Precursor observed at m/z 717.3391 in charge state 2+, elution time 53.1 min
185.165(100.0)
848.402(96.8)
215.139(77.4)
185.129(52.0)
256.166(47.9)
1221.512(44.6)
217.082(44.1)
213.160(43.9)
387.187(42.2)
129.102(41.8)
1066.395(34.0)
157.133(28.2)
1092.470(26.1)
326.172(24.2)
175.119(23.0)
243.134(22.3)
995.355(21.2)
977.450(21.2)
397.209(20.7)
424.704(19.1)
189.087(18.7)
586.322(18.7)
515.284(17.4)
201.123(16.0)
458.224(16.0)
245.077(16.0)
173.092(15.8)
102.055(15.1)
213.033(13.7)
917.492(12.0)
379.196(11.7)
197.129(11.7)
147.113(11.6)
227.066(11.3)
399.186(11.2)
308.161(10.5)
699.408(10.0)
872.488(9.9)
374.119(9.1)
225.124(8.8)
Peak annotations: y1 at 175.119 | y7 at 848.402 | y7++ at 424.704 | y8 at 977.450 | y9 at 1092.470 | y10 at 1221.512 | b2 at 213.160 | a2 at 185.165 | int. EDE at 374.119 | immonium E at 102.055
Putative peptide: LVEDEPNNNSFR
Probability correct: 90%
Formula: C60H92N18O23
Monoisotopic mass: 1432.6583 Da
Error: +3.7 ppm
Intensity explained: 36%
Cleavages seen: 5 of 11
Protein match: ER membrane protein complex subunit 2 (emc-2, O76630)
Protein positions: 112-123
Observed mass: 1432.664 Da
Order taken from the database: L1-V2, P6-F11

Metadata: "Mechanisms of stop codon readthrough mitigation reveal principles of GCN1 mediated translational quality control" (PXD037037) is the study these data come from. The study's record names Caenorhabditis elegans and Homo sapiens. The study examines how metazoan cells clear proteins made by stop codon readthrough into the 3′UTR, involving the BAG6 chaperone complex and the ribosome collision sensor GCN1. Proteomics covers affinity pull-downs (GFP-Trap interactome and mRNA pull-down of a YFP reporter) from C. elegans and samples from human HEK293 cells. Digestion of the proteins employed trypsin. Acquisition: HCD on Q Exactive HF.